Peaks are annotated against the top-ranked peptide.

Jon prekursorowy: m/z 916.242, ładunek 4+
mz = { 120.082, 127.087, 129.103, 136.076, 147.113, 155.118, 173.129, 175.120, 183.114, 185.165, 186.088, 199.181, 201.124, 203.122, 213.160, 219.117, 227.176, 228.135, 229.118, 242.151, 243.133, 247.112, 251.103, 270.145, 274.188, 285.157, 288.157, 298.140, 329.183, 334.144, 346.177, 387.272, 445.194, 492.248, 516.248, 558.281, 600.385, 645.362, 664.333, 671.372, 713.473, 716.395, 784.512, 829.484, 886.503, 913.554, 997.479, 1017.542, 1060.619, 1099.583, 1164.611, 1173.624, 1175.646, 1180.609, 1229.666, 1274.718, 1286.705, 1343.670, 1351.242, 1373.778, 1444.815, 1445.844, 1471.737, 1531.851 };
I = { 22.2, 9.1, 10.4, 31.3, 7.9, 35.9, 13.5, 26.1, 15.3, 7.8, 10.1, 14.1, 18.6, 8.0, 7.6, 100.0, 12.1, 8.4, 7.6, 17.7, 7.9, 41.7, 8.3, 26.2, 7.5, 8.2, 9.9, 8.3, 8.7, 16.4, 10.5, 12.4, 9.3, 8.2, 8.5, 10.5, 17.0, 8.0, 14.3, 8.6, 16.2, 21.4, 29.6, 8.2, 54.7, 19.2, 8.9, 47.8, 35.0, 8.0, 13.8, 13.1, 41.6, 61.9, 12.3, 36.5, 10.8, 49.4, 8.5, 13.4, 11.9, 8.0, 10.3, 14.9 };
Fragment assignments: {"175.120": "y1 +R", "274.188": "y2 +V", "387.272": "y3 +I", "600.385": "y5 +NV", "713.473": "y6 +L", "784.512": "y7 +A", "913.554": "y8 +E", "1060.619": "y9 +F", "1175.646": "y10 +D", "1274.718": "y11 +V", "1373.778": "y12 +V", "1444.815": "y13 +A", "1531.851": "y14 +S", "1099.583": "y20^2", "1229.666": "y22^2 +LF", "247.112": "b2 +M[Oxidation]V", "334.144": "b3 +S", "1164.611": "y21-NH3^2", "183.114": "b2-CH4SO", "270.145": "b3-CH4SO", "516.248": "b5-H2O", "219.117": "a2", "173.129": "int. SI-CO", "185.165": "int. VI-CO", "199.181": "int. II-CO", "201.124": "int. SI", "213.160": "int. VI", "227.176": "int. II", "228.135": "int. LN", "229.118": "int. ID", "243.133": "int. LE", "288.157": "int. SSI", "445.194": "int. DSLE", "120.082": "immonium F"}
Likeliest peptide: M[Oxidation]VSSIIDSLEILFNKGETHSAVVDFEALNVIVR, 90%
Theoretical neutral mass: 3660.9073 Da
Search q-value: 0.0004
Protein: Telomere-associated protein RIF1 (RIF1, Q5UIP0)
Taxon: Homo sapiens

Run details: The sample comes from Homo sapiens. Sample details: strain: HEK293T; material: cells; genotype: SFB tag knock-in at endogenous RIF1 N-terminus; treatment: bait: SFB-RIF1; extract: soluble fraction, tandem affinity purification. Proteolysis: trypsin. The instrument in this experiment was Q Exactive HF; ions were fragmented by HCD.